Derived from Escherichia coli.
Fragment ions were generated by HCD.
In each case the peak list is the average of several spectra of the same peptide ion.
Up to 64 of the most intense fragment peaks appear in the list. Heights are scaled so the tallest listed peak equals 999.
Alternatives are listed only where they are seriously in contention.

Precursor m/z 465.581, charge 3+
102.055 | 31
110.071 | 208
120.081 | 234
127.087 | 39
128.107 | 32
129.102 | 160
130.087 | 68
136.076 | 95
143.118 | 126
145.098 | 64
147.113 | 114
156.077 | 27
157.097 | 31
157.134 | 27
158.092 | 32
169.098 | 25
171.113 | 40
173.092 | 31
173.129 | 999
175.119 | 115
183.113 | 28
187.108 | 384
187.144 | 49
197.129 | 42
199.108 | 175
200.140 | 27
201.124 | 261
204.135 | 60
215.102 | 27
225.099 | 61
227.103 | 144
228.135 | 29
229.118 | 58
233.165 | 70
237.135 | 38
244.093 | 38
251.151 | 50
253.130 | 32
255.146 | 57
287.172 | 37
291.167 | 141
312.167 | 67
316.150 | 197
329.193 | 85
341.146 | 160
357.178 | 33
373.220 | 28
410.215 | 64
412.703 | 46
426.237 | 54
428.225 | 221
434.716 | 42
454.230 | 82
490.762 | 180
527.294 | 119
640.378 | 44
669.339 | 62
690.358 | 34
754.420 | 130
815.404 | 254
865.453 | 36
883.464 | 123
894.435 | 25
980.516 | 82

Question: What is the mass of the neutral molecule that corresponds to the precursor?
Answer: The neutral mass is 1393.721 Da, from (m/z − 1.00728) × 3.

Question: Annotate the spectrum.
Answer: a2 = 173.129 | y2-NH3 = 187.108 | b2 = 201.124 | y4 = 428.225 | Imm-H = 110.071 | b3 = 316.150 | y9++ = 490.762 | int(PE-CO) = 199.108 | y1-H2O = 129.102 | int(PEN) = 341.146 | int(PE) = 227.103 | y3 = 291.167 | y7 = 754.420 | y8 = 883.464 | y5 = 527.294 | y1 = 147.113 | int(PENI) = 454.230 | y9 = 980.516 | y1-NH3 = 130.087 | y4-H2O = 410.215 | int(HS) = 225.099 | y2 = 204.135 | int(LD) = 229.118 | y5-H2O++ = 255.146 | y6 = 640.378 | int(VP) = 197.129 | int(VH) = 237.135 | int(EN) = 244.093 | y8-H2O = 865.453 | int(PENIVH) = 690.358 | int(ENI) = 357.178 | Imm-E = 102.055 | int(NI) = 228.135 | b2-H2O = 183.113 | int(DV) = 215.102 | int(NI-CO) = 200.140

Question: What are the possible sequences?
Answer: SLDVPENIVHSGK
Assignment confidence: almost certain
Not ruled out: -